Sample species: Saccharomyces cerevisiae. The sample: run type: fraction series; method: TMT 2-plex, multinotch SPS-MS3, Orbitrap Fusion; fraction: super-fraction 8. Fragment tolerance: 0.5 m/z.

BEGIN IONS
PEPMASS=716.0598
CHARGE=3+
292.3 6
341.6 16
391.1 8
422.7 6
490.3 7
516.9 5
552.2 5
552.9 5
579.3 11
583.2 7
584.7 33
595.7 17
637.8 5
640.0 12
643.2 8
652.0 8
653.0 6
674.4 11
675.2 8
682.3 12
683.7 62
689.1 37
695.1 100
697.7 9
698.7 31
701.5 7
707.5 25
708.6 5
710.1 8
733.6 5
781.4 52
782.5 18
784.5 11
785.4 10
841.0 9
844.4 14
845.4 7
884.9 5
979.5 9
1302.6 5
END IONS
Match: (tmt)-SHEVVPTPLIHQISGM(ox)R
Match confidence: 99%
Close rivals: none
PTMs: a TMT 6/10/11-plex tag on the N-terminus and oxidation on M16
Formula: C91[13C]4H157N26[15N]O27S
Calculated monoisotopic mass: 2145.1567 Da
Explained intensity: 56%
From protein: Serine/threonine-protein kinase RIO2 (RIO2, P40160)
Protein positions: 28-44
Taxon: Saccharomyces cerevisiae
Residues the ladder does not order: S1-E3, P6-T7, P8-L9, G15-R17
Annotated peaks: 292.3: b3^2, 341.6: b4^2, 391.1: b5^2, 422.7: y7^2, 490.3: b7^2, 579.3: y5, 583.2: b3, 584.7: y10^2, 595.7: b9^2, 652.0: b10^2, 674.4: y12-H2O^2, 682.3: b4, 683.7: y12^2, 707.5: y6, 708.6: y6 M+1, 710.1: p-H2O^3, 781.4: b5, 784.5: b12^2, 841.0: b13^2, 844.4: y7, 845.4: y7 M+1, 884.9: b14^2, 979.5: b7, 1302.6: b10